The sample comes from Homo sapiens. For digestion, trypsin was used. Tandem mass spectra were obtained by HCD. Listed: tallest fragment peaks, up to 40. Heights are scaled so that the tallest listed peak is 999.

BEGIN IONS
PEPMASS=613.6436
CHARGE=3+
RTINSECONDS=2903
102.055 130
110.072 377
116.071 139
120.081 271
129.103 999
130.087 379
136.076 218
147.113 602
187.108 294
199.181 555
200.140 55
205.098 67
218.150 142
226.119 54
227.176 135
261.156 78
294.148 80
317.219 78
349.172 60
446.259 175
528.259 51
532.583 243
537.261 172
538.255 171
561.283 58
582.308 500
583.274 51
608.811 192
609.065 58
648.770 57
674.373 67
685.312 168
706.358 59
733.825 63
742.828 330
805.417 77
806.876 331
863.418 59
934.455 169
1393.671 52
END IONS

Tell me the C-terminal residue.
Lysine, K.

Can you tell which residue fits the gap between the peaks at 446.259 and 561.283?
The residue mass of asparagine (N) with deamidation is 115.027, which matches the gap of 115.024.

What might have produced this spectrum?
  IIKDGEQHEDLN(+0.98)EVAK, probability 0.99

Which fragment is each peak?
mz,ion
102.055,Imm-E
110.072,Imm-H
129.103,y1-H2O
130.087,y1-NH3
147.113,y1
199.181,a2
200.140,y2-H2O
218.150,y2
227.176,b2
317.219,y3
446.259,y4
528.259,y9++
538.255,y14+++
561.283,y5
583.274,b10++
674.373,y6
685.312,y12++
733.825,y13-H2O++
742.828,y13++
806.876,y14++
863.418,y15++
1393.671,b12